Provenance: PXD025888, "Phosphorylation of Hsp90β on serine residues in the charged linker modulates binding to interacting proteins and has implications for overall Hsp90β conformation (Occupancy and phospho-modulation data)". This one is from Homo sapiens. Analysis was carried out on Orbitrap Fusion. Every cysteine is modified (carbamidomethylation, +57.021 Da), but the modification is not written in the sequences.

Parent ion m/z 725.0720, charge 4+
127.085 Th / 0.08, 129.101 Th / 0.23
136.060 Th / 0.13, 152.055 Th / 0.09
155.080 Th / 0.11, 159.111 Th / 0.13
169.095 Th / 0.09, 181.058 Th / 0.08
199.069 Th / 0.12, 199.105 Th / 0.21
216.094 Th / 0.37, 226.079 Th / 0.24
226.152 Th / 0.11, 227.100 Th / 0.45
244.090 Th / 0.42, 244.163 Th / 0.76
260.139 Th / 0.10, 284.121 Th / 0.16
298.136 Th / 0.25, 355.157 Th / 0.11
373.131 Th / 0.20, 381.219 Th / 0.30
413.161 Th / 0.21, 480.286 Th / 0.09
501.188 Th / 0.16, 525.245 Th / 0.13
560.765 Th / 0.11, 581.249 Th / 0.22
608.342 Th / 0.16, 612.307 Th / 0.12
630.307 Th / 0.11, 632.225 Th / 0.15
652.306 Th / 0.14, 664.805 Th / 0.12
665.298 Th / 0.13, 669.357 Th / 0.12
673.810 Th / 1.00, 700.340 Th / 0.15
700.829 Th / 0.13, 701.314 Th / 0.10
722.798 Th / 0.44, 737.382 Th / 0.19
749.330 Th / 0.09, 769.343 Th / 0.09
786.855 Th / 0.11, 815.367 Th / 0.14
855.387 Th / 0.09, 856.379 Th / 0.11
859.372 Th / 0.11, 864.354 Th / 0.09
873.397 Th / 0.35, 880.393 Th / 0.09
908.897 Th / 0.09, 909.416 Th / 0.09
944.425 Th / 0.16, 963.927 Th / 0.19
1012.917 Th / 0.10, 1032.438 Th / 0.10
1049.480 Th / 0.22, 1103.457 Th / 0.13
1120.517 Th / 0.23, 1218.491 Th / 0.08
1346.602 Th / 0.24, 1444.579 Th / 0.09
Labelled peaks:
244.163	y(2) +PK
381.219	y(3) +H
480.286	y(4) +V
608.342	y(5) +Q
737.382	y(6) +E
1032.438	y(8) +S(+79.97)Q
1218.491	y(10) +AD
1444.579	y(12) +PE
722.798	y(12)²⁺
864.354	y(15)²⁺ +GPE
1012.917	y(18)²⁺ +PAE
244.090	b(2) +NE
373.131	b(3) +E
501.188	b(4) +Q
632.225	b(5) +M
873.397	b(7) +KL
129.101	y(1)-H2O
226.152	y(2)-H2O
1049.480	y(9)-H3PO4
525.245	y(9)-H3PO4²⁺
1120.517	y(10)-H3PO4
560.765	y(10)-H3PO4²⁺
1346.602	y(12)-H3PO4
673.810	y(12)-H3PO4²⁺
786.855	y(14)-H3PO4²⁺
815.367	y(15)-H3PO4²⁺
963.927	y(18)-H3PO4²⁺
226.079	b(2)-H2O
855.387	b(7)-H2O
856.379	b(7)-NH3
216.094	a(2)
127.085	int(GP-CO)
155.080	int(GP)
169.095	int(PA)
199.105	int(PE-CO)
227.100	int(PE)
260.139	int(MK)
284.121	int(EGP)
298.136	int(PAE)
355.157	int(PAEG)
413.161	int(EGPE)
581.249	int(PAEGPE)
Leading candidate: NEEQMKLPAEGPEPEADS(+79.97)QEQVHPK
Confidence in the match: high, 99%
Other candidates: none close
Modified residues: phosphorylation on S18
Mass error: +0.1 ppm
Cleavages seen: 14 of 24
Neutral mass: 2896.259 Da
Residues whose order the peaks leave open: N1-E2, K6-L7, P8-E10, G11-E13, P14-E15, A16-D17, S18-Q19, P24-K25